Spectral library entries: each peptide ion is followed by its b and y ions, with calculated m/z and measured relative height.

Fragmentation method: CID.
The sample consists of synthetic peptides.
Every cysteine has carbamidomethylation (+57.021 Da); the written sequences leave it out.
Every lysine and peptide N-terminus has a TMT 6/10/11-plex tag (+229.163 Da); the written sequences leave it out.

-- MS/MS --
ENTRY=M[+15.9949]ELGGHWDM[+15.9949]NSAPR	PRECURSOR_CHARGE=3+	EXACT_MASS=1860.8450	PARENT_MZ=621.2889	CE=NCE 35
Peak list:
272.172 / 0.20 "y2+"
403.677 / 0.40 "y7++"
435.721 / 1.00 "b6++"
496.716 / 0.60 "y8++"
506.248 / 0.20 "b2+"
528.760 / 0.40 "b7++"
544.284 / 0.20 "y5+"
565.246 / 0.40 "y9++"
586.274 / 0.80 "b8++"
593.757 / 1.00 "y10++"
678.809 / 0.60 "y12++"
691.319 / 0.40 "y6+"
716.813 / 0.20 "b10++"
733.375 / 0.40 "b5+"
743.331 / 0.20 "y13++"
806.346 / 0.60 "y7+"
870.434 / 0.40 "b6+"
992.425 / 0.40 "y8+"

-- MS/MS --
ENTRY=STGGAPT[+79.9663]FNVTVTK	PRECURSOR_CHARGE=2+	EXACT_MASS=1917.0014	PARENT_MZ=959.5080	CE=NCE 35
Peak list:
317.202 / 0.03 "b1+"
376.276 / 1.00 "y1+"
418.250 / 0.06 "b2+"
475.271 / 0.16 "b3+"
477.323 / 0.22 "y2+"
519.313 / 0.02 "y7++"
532.293 / 0.14 "b4+"
576.392 / 0.20 "y3+"
603.330 / 0.52 "b5+"
609.820 / 0.06 "y8++"
658.347 / 0.12 "y9++"
677.440 / 0.21 "y4+"
693.865 / 0.03 "y10++"
700.383 / 0.21 "b6+"
722.376 / 0.10 "y11++"
750.887 / 0.06 "y12++"
776.508 / 0.17 "y5+"
801.411 / 0.15 "y13++"
881.397 / 0.35 "b7+"
890.551 / 0.30 "y6+"
1028.465 / 0.03 "b8+"
1037.619 / 0.57 "y7+"
1142.508 / 0.15 "b9+"
1218.633 / 0.25 "y8+"
1241.577 / 0.09 "b10+"
1315.686 / 0.21 "y9+"
1342.624 / 0.08 "b11+"
1386.723 / 0.03 "y10+"
1441.693 / 0.06 "b12+"
1443.745 / 0.08 "y11+"
1500.766 / 0.04 "y12+"
1542.740 / 0.18 "b13+"
1601.814 / 0.01 "y13+"

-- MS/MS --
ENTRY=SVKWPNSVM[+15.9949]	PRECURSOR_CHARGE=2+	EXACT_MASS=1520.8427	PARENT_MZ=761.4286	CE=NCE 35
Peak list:
317.202 / 0.03 "b1+"
352.154 / 0.01 "y3+"
416.271 / 0.04 "b2+"
466.197 / 0.08 "y4+"
480.308 / 0.09 "b4++"
528.834 / 0.03 "b5++"
563.249 / 0.12 "y5+"
585.855 / 0.20 "b6++"
629.371 / 0.33 "b7++"
678.906 / 1.00 "b8++"
749.329 / 0.05 "y6+"
773.529 / 0.14 "b3+"
959.608 / 0.25 "b4+"
1106.587 / 0.05 "y7+"
1170.703 / 0.02 "b6+"
1205.655 / 0.02 "y8+"
1257.736 / 0.01 "b7+"
1356.804 / 0.02 "b8+"

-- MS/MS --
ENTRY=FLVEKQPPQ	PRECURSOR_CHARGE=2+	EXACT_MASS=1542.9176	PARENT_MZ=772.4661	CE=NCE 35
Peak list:
244.129 / 0.13 "y2+"
341.182 / 0.58 "y3+"
377.239 / 0.14 "b1+"
469.241 / 0.03 "y4+"
490.323 / 0.20 "b2+"
527.808 / 0.01 "y7++"
538.349 / 0.13 "b5++"
584.350 / 0.02 "y8++"
589.391 / 0.23 "b3+"
602.379 / 0.74 "b6++"
650.905 / 0.44 "b7++"
699.431 / 0.09 "b8++"
718.434 / 0.21 "b4+"
826.498 / 0.15 "y5+"
955.541 / 0.16 "y6+"
1054.609 / 0.12 "y7+"
1075.692 / 0.18 "b5+"
1167.693 / 0.10 "y8+"
1203.750 / 1.00 "b6+"

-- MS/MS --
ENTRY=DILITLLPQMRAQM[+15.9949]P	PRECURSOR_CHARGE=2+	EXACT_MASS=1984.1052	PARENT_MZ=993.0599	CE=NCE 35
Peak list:
345.197 / 0.20 "b1+"
458.281 / 0.28 "b2+"
571.365 / 0.47 "b3+"
618.303 / 0.02 "y5+"
684.449 / 0.52 "b4+"
749.343 / 0.06 "y6+"
762.463 / 0.07 "b11++"
764.423 / 0.01 "y13++"
785.497 / 0.37 "b5+"
797.981 / 0.03 "b12++"
820.965 / 0.02 "y14++"
862.010 / 0.24 "b13++"
877.402 / 0.07 "y7+"
898.581 / 0.54 "b6+"
935.528 / 1.00 "b14++"
974.455 / 0.79 "y8+"
1011.665 / 0.67 "b7+"
1087.539 / 0.28 "y9+"
1200.623 / 0.16 "y10+"
1236.776 / 0.02 "b9+"
1301.670 / 0.30 "y11+"
1367.817 / 0.01 "b10+"
1414.755 / 0.13 "y12+"
1527.839 / 0.07 "y13+"
1594.955 / 0.02 "b12+"
1640.923 / 0.05 "y14+"
1723.014 / 0.03 "b13+"